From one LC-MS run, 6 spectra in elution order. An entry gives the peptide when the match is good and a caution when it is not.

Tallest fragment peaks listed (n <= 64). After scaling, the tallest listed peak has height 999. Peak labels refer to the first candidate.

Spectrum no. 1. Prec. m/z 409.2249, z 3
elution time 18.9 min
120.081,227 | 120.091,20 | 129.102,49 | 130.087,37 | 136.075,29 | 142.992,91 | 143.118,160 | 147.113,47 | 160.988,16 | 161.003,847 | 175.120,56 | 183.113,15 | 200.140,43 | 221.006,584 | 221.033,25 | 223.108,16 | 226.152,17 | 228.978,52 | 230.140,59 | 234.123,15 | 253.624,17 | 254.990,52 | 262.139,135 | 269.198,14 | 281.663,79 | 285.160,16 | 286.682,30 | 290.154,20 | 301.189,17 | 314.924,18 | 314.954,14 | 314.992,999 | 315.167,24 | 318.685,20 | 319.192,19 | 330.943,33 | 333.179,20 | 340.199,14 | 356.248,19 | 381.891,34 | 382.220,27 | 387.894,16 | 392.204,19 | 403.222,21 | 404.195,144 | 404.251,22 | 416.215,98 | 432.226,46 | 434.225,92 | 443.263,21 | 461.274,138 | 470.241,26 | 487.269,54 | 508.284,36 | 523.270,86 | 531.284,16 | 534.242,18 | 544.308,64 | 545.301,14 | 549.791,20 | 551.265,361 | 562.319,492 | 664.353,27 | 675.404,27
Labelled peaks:
147.11  y1
262.14  y2
404.25  y3
461.27  y4
562.32  y5
281.66  y5++
675.40  y6
290.15  b2
404.20  b3
551.27  b4
664.35  b5
129.10  y1-H2O
130.09  y1-NH3
443.26  y4-H2O
544.31  y5-H2O
340.20  b3-CH4SO
487.27  b4-CH4SO
534.24  b4-NH3
523.27  a4
387.89  p-CH4SO+++
403.22  p-H2O+++
301.19  internal-TGK[Methyl]
315.17  internal-GK[Methyl]D
416.22  internal-TGK[Methyl]D
120.08  Imm-F
Suggested sequence: M[Oxidation]K[Methyl]NFLTGK[Methyl]DK 85%
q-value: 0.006
Neutral mass: 1224.653 Da

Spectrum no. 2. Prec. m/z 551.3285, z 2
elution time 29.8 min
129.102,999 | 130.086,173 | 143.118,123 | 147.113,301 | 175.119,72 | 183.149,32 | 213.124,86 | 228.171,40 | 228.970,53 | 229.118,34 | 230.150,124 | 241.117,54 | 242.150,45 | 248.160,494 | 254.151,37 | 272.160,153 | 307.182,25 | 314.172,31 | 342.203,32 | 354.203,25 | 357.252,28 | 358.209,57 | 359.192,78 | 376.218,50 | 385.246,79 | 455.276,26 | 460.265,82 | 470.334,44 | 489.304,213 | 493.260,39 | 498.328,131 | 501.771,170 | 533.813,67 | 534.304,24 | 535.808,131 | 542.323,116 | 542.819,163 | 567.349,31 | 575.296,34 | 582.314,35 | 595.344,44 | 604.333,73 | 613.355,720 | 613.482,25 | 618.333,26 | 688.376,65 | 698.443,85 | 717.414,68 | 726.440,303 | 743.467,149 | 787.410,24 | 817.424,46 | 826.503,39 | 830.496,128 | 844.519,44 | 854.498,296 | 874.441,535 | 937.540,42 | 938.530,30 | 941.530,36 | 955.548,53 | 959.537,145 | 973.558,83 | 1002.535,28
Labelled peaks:
147.11  y1
248.16  y2
376.22  y3
489.30  y4
604.33  y5
717.41  y6
830.50  y7
959.54  y8
272.16  b2
385.25  b3
498.33  b4
613.36  b5
307.18  b5++
726.44  b6
854.50  b7
955.55  b8
129.10  y1-H2O
130.09  y1-NH3
230.15  y2-H2O
358.21  y3-H2O
359.19  y3-NH3
941.53  y8-H2O
254.15  b2-H2O
595.34  b5-H2O
937.54  b8-H2O
357.25  a3
470.33  a4
698.44  a6
826.50  a7
542.32  p-H2O++
542.82  p-NH3++
229.12  internal-LD
242.15  internal-LQ
342.20  internal-LLD
Suggested sequence: K[Methyl]ELLDLQTK 90%
Neutral mass: 1100.642 Da

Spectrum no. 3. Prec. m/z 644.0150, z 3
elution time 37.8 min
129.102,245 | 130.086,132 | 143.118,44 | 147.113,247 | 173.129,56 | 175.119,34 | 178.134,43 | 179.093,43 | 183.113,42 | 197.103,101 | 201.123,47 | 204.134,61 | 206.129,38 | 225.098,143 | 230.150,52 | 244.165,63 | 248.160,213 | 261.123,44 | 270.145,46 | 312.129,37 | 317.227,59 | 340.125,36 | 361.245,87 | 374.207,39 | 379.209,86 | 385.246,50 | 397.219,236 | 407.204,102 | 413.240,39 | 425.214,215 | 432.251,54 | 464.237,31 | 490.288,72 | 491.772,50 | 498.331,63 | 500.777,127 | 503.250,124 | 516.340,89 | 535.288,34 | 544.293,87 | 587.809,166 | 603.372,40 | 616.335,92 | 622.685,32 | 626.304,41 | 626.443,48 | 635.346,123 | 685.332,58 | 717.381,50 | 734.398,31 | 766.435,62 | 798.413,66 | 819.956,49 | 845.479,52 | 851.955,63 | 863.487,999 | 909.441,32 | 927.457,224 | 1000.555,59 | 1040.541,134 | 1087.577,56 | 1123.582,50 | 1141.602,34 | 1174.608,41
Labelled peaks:
147.11  y1
204.13  y2
851.96  y15++
129.10  y1-H2O
130.09  y1-NH3
819.96  y15-CH4SO++
798.41  b15-H2O++
622.69  p-CH4SO+++
Suggested sequence: GAVSEKDAPK[Methyl]ELLNM[Oxidation]IGK 10% or GAVSEK[Methyl]DAPKELLNM[Oxidation]IGK 10% or GAVSEKD[Methyl]APKELLNM[Oxidation]IGK 5%
The doubt is over which residue is modified.
Neutral mass: 1929.023 Da

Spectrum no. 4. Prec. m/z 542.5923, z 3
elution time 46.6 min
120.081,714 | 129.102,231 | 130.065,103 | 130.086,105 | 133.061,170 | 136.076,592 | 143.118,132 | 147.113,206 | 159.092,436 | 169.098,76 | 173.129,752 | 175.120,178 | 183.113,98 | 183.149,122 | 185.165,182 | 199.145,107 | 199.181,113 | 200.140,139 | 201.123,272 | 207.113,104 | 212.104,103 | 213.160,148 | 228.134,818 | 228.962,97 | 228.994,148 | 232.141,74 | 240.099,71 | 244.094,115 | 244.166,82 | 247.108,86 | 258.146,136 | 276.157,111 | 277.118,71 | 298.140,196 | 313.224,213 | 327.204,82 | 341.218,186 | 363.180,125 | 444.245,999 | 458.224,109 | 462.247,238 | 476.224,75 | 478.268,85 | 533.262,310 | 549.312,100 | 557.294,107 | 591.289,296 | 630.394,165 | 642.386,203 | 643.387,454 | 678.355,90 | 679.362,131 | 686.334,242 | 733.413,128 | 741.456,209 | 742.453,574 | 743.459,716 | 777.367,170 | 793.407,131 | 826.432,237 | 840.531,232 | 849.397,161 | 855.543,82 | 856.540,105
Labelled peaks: no ion series assigned
Suggested sequence: unidentified
Neutral mass: 1624.755 Da

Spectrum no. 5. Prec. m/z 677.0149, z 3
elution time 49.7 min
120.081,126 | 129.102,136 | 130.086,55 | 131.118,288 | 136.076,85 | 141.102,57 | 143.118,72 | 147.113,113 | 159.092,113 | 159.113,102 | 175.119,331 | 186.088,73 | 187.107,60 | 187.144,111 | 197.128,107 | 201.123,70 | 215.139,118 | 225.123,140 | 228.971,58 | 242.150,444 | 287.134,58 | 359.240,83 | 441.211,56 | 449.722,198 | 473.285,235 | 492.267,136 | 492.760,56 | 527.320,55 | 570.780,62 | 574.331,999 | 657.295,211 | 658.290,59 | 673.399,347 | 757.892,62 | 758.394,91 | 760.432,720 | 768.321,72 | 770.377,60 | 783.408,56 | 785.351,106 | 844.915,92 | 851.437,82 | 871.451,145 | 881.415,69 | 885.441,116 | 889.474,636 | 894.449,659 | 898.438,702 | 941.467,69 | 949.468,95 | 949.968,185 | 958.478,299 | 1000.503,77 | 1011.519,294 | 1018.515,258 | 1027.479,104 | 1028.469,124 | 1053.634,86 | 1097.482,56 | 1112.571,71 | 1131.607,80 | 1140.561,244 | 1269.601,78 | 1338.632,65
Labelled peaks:
175.12  y1
783.41  b7
898.44  b8
1027.48  b9
1140.56  b10
1269.60  b11
187.11  a2
1112.57  a10
Suggested sequence: DVPLC[Carbamidomethyl]VVDEIEESPRLR via the M+3 peak 30%
Neutral mass: 2028.023 Da (M+3 peak)

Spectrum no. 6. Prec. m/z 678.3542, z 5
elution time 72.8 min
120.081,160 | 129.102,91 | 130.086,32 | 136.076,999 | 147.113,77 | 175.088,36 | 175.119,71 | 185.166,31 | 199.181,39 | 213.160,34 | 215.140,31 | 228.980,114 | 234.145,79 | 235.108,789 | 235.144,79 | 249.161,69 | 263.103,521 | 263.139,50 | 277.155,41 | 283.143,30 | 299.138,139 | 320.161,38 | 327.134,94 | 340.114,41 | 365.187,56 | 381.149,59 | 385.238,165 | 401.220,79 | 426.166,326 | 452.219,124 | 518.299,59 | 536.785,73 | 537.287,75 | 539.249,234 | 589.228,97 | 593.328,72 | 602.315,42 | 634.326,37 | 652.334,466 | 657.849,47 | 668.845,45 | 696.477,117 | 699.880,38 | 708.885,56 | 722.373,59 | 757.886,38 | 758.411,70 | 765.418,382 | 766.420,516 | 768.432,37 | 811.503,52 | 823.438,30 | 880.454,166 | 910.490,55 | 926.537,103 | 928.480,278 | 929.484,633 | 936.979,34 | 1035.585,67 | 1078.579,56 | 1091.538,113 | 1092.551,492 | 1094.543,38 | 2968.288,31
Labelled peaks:
175.12  y1
385.24  y6++
536.79  y9++
593.33  y10++
657.85  y11++
722.37  y12++
757.89  y13++
320.16  b7++
823.44  b9
537.29  b11++
652.33  b13++
708.89  b14++
758.41  b15++
880.45  b17++
936.98  b18++
699.88  b14-H2O++
928.48  b18-NH3++
1092.55  b21-H2O++
Suggested sequence: GAGRPEAALIHETLVEDLAEELGMDPVEIRR via the M+1 peak 90%
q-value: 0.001
Neutral mass: 3386.735 Da (M+1 peak)

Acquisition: Sample conditions: organism: Metallosphaera javensis; material: whole cells; treatment: none (host monoculture). The digest was prepared with trypsin. The spectra come from Orbitrap Exploris 480, and fragmentation was by HCD.